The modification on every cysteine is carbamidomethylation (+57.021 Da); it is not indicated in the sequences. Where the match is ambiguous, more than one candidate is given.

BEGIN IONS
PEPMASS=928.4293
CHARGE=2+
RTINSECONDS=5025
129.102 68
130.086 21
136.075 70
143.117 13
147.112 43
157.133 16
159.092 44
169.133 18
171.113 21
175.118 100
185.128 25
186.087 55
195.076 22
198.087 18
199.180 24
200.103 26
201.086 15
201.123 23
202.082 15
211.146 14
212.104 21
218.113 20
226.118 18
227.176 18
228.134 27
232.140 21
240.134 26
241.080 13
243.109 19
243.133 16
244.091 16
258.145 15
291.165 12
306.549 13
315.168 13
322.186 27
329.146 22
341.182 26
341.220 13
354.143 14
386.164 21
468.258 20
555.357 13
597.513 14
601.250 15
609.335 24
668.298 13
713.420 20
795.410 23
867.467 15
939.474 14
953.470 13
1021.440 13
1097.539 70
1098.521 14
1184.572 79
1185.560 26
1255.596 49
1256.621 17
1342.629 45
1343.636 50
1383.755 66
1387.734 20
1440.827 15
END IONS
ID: (ac)-TGQGQSASGSSAWSTVFR [0.99]
Mods: acetylation on the N-terminus
Molecular formula: C78H118N24O29
Explained intensity: 36%
Bond coverage: 12 of 17
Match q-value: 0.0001
Protein: Solute carrier family 25 member 32 (SLC25A32, Q9H2D1)
Protein positions: 2-19
Organism: Homo sapiens
Order not shown by the fragments: T1-G2, G9-S10, S11-A12, S14-V16
Peak assignments: 159.092 -> immonium W; 175.118 -> y1; 201.086 -> b2; 243.109 -> int(GQG); 322.186 -> y2; 329.146 -> b3; 386.164 -> b4; 601.250 -> b6; 609.335 -> y5; 795.410 -> y6; 953.470 -> y8; 1097.539 -> y10; 1184.572 -> y11; 1255.596 -> y12; 1342.629 -> y13; 1343.636 -> y13 isotope

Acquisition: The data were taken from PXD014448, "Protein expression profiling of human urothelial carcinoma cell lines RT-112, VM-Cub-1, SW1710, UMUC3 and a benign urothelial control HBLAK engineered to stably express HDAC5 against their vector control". Sample: Homo sapiens. Sample details: strain: VM-CUB-1; material: cultured cells; genotype: empty vector control; health: urothelial carcinoma; medium: DMEM GlutaMAX with 10% fetal calf serum. Protein digestion was performed with trypsin. MS instrument: Q Exactive | fragmentation: HCD.